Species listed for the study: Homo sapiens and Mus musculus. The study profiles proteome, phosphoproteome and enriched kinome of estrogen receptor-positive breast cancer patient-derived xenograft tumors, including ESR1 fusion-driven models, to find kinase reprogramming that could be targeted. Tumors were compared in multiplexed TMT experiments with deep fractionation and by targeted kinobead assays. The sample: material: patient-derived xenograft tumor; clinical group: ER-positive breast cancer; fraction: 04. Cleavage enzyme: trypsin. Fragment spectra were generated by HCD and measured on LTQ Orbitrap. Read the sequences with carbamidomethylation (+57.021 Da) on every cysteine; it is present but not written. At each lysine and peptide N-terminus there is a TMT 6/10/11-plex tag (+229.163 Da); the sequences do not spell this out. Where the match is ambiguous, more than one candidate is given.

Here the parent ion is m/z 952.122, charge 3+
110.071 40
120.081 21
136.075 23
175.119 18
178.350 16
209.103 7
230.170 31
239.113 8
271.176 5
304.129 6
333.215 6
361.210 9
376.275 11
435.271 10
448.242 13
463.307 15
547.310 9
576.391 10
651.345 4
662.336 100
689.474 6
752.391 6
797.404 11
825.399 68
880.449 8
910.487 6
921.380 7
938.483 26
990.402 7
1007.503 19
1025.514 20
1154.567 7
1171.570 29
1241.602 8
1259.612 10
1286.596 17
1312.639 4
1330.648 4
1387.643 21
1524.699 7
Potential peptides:
- MSVDYISFSAHTDYQQTSEFIR	99%
PTMs: only the fixed ones; Observed mass: 2853.344 Da; Stretches of unproven order: F8-S9, Y14-Q15, S18-E19, F20-I21
Peak identities: 175.119 (y1) | 435.271 (y3) | 651.345 (y5) | 752.391 (y6) | 880.449 (y7) | 1171.570 (y9) | 1286.596 (y10) | 1387.643 (y11) | 1524.699 (y12) | 361.210 (b1) | 448.242 (b2) | 547.310 (b3) | 662.336 (b4) | 825.399 (b5) | 938.483 (b6) | 1025.514 (b7) | 1259.612 (b9) | 1330.648 (b10) | 271.176 (y2-NH3) | 1007.503 (b7-H2O) | 1154.567 (b8-H2O) | 1241.602 (b9-H2O) | 1312.639 (b10-H2O) | 333.215 (a1) | 797.404 (a5) | 910.487 (a6) | 209.103 (int AH) | 239.113 (int HT) | 110.071 (immonium H) | 120.081 (immonium F) | 136.075 (immonium Y) | 230.170 (tag ion)